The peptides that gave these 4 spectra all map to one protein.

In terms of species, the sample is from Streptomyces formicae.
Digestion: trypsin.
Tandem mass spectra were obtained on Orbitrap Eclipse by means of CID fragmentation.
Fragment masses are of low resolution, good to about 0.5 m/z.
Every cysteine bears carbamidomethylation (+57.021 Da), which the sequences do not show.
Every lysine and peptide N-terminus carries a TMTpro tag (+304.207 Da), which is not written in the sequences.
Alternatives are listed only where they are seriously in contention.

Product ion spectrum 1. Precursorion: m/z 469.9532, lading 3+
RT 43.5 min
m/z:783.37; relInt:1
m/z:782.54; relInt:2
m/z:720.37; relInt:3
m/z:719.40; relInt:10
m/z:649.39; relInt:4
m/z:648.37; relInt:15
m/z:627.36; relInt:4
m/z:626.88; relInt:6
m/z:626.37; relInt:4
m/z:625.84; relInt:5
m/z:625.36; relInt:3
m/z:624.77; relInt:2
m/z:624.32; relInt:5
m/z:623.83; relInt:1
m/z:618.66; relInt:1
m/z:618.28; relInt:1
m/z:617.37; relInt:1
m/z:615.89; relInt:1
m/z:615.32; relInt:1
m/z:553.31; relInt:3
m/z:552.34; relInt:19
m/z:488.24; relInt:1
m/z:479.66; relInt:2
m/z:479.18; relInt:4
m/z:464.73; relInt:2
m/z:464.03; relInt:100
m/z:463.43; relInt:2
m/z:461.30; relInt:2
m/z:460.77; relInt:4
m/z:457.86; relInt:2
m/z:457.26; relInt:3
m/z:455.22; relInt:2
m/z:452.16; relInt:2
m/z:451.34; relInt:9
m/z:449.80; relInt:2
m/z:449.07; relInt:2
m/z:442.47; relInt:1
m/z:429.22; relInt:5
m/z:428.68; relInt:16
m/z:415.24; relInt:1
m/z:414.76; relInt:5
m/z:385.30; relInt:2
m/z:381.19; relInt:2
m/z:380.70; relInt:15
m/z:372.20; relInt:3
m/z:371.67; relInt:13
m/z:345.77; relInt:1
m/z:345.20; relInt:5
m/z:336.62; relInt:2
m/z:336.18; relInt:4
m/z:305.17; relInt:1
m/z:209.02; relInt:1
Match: ITEAHTK
ID confidence: 0.90
Close rivals: n/a
Identified fragments:
y3^2+: 345.20
y4-H2O^2+: 371.67
y4^2+: 380.70
b5^2+: 428.68
y1: 451.34
y1 13C: 452.16
parent-H2O^3+: 464.03
b6^2+: 479.18
y2: 552.34
y2 13C: 553.31
b3: 648.37
b3 13C: 649.39
b4: 719.40
b4 13C: 720.37

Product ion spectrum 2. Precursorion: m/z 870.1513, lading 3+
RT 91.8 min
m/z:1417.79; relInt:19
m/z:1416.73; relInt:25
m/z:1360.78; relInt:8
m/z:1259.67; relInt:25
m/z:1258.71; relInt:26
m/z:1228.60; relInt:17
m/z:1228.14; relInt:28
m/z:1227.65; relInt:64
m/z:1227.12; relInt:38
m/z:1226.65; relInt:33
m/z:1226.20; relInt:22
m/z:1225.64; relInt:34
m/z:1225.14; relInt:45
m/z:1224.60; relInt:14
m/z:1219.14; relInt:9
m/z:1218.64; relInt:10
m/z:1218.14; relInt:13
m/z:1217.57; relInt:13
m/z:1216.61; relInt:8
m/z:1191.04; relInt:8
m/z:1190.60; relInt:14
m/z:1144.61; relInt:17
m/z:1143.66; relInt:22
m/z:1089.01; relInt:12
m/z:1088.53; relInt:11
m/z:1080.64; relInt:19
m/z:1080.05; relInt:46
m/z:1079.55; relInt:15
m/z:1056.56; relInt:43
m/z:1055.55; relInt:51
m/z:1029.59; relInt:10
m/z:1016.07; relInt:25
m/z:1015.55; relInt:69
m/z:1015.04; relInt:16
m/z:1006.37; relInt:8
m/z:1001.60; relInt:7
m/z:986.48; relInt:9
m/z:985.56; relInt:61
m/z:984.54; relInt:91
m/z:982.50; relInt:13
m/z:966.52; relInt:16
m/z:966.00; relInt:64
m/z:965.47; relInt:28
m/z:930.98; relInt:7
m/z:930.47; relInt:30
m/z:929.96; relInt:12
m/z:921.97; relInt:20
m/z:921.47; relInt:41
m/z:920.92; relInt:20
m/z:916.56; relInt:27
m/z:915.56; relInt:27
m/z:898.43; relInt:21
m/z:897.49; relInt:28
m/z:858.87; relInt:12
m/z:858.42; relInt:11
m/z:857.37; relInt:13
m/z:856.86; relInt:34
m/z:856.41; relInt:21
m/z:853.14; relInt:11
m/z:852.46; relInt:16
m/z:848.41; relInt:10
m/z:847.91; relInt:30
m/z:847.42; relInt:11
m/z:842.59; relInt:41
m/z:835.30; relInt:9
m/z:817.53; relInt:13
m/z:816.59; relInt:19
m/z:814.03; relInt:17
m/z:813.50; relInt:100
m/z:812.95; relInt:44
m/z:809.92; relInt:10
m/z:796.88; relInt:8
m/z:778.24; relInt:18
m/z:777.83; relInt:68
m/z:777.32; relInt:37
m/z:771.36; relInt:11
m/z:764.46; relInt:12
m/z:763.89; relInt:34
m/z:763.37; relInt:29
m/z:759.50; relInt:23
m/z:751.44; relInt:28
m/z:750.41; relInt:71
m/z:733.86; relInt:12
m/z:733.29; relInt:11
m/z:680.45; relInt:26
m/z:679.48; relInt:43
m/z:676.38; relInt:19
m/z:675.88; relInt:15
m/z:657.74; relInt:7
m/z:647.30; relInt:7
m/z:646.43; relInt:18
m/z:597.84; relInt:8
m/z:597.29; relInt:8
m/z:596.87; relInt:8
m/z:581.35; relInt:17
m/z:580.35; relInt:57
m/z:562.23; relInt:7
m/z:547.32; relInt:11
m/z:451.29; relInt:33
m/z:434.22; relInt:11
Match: ELVLGVLDDTGHASFAVEK
ID confidence: 0.99
Close rivals: n/a
Identified fragments:
b1: 434.22
y1: 451.29
b2: 547.32
y2-H2O: 562.23
y2: 580.35
y2 13C: 581.35
y8^2+: 596.87
b3: 646.43
b3 13C: 647.30
y10^2+: 675.88
y3: 679.48
y11^2+: 733.86
y4: 750.41
y4 13C: 751.44
b4: 759.50
b12^2+: 777.83
b13^2+: 812.95
b5: 816.59
y13^2+: 847.91
b14^2+: 856.86
y5: 897.49
b6: 915.56
b15^2+: 930.47
b16^2+: 966.00
y16^2+: 982.50
y6: 984.54
y6 13C: 985.56
b17^2+: 1015.04
y7: 1055.55
y7 13C: 1056.56
b18^2+: 1080.05
b8: 1143.66
b8 13C: 1144.61
b9: 1258.71
b9 13C: 1259.67
b11: 1416.73
b11 13C: 1417.79

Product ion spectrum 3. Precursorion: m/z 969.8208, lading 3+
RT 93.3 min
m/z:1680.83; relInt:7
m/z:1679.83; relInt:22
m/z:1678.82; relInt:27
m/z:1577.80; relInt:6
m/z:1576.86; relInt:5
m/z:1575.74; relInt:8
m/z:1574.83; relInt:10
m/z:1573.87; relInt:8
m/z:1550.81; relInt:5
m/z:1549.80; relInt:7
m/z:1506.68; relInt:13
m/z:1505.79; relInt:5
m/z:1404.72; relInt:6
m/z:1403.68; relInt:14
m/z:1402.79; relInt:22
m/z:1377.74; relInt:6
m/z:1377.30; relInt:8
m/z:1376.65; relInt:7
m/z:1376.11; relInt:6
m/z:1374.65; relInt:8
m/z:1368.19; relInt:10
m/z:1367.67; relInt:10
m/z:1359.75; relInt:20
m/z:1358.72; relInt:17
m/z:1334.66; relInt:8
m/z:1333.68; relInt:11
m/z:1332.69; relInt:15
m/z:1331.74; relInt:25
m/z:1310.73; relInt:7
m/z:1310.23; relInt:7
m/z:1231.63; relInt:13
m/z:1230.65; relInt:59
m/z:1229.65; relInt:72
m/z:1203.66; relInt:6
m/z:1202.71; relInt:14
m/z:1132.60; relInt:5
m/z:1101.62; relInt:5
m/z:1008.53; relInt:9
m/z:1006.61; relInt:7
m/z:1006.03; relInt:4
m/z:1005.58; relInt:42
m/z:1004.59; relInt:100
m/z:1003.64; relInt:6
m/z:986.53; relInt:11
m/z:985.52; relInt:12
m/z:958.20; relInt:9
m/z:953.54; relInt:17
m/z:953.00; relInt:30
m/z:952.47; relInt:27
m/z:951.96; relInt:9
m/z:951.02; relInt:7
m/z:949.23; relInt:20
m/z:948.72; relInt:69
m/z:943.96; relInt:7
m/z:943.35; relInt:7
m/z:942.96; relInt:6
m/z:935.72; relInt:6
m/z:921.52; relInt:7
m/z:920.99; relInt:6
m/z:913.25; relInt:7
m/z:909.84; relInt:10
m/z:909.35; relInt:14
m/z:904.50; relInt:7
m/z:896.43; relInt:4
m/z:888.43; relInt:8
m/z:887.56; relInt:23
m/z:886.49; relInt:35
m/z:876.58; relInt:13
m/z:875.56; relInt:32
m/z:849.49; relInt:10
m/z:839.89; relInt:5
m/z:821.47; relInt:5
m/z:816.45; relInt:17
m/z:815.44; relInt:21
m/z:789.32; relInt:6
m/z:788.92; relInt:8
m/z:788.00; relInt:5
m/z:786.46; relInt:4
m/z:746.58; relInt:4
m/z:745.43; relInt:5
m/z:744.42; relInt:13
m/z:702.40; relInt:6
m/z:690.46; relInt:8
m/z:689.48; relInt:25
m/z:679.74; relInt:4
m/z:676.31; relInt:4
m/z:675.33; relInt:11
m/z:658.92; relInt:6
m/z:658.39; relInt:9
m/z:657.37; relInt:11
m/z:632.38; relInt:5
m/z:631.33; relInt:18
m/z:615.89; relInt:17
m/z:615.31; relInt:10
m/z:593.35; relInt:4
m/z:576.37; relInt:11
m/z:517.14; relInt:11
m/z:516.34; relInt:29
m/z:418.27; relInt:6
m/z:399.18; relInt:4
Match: LSAIGEEPTEAM(+15.99)EPFVAALDGFHR
ID confidence: 0.99
Close rivals: n/a
Identified fragments:
b1: 418.27
y4: 516.34
b3: 576.37
y11^2+: 615.31
y5: 631.33
y5 13C: 632.38
b4: 689.48
b4 13C: 690.46
y6: 744.42
y6 13C: 745.43
y14^2+: 788.92
y7: 815.44
b13^2+: 839.89
b6: 875.56
b6 13C: 876.58
y8: 886.49
y8 13C: 887.56
y17^2+: 952.47
y9: 985.52
b7: 1004.59
b7 13C: 1005.58
b8: 1101.62
y10: 1132.60
b9: 1202.71
b9 13C: 1203.66
y11: 1229.65
y11 13C: 1230.65
b10: 1331.74
b10 13C: 1332.69
y12: 1358.72
b23^2+: 1367.67
b11: 1402.79
b11 13C: 1403.68
y13: 1505.79
b12: 1549.80
b12 13C: 1550.81
b13: 1678.82
b13 13C: 1679.83

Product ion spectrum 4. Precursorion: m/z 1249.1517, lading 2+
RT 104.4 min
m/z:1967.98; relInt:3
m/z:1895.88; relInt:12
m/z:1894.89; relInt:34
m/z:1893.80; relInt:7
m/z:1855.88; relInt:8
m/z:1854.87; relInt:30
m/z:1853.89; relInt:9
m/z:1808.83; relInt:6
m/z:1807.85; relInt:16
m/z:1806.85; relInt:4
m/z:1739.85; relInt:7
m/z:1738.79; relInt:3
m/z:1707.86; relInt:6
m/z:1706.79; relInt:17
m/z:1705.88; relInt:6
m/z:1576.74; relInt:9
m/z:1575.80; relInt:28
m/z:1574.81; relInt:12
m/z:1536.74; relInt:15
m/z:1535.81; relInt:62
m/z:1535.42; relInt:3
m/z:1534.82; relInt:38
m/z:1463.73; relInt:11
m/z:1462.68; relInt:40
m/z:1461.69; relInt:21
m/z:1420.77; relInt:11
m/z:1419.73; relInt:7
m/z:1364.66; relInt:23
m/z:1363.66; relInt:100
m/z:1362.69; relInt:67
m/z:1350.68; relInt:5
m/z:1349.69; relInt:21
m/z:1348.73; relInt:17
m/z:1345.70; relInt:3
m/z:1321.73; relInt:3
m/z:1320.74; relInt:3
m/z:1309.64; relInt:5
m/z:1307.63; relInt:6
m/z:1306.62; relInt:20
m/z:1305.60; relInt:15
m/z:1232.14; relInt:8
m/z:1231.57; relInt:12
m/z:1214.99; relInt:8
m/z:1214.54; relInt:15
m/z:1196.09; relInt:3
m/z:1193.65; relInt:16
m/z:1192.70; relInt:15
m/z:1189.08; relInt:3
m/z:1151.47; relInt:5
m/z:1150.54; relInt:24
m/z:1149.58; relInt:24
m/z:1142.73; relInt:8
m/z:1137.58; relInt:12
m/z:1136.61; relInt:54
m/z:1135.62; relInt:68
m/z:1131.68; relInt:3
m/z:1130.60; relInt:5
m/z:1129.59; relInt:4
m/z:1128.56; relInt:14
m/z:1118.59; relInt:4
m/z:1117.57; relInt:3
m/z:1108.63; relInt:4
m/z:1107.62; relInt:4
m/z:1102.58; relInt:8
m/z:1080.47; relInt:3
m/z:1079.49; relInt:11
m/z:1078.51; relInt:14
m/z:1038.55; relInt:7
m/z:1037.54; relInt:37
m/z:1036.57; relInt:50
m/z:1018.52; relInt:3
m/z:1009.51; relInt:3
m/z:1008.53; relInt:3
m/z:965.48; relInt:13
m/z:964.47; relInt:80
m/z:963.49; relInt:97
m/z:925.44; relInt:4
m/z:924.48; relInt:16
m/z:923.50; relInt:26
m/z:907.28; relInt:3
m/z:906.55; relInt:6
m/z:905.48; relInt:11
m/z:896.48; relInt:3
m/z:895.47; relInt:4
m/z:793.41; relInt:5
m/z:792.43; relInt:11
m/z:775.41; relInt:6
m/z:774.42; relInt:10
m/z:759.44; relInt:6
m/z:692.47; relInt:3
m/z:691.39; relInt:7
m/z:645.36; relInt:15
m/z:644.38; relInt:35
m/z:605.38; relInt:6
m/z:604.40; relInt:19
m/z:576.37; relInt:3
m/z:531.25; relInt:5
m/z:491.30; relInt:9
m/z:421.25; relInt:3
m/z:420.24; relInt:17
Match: DALSTMLVGGVADGFDLAEVGR
ID confidence: 0.99
Close rivals: n/a
Identified fragments:
b1: 420.24
b1 13C: 421.25
b2: 491.30
y5: 531.25
a3: 576.37
b3: 604.40
b3 13C: 605.38
y6: 644.38
y6 13C: 645.36
b4: 691.39
b4 13C: 692.47
y7: 759.44
b5-H2O: 774.42
b5: 792.43
b5 13C: 793.41
a6: 895.47
b6-H2O: 905.48
b6: 923.50
b6 13C: 924.48
y9: 963.49
a7: 1008.53
b7-H2O: 1018.52
b7: 1036.57
b7 13C: 1037.54
y10: 1078.51
y10 13C: 1079.49
a8: 1107.62
b8-H2O: 1117.57
b8-NH3: 1118.59
b8: 1135.62
b8 13C: 1136.61
y11: 1149.58
b9: 1192.70
y12-NH3 or b10-H2O: 1231.57
y13: 1305.60
a11: 1320.74
y14-NH3: 1345.70
b11: 1348.73
y14: 1362.69
b12: 1419.73
y15: 1461.69
b13: 1534.82
y16: 1574.81
y17: 1705.88
b15: 1738.79
y18: 1806.85
b16: 1853.89
y19: 1893.80

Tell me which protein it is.
Ferritin-like domain-containing protein (KY5_5275, A0A291QFQ9).

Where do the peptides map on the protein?
LSAIGEEPTEAMEPFVAALDGFHR (117-140), ELVLGVLDDTGHASFAVEK (178-196), DALSTMLVGGVADGFDLAEVGR (234-255), ITEAHTK (260-266).

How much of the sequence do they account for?
Of 275 residues, they cover 72 (26%).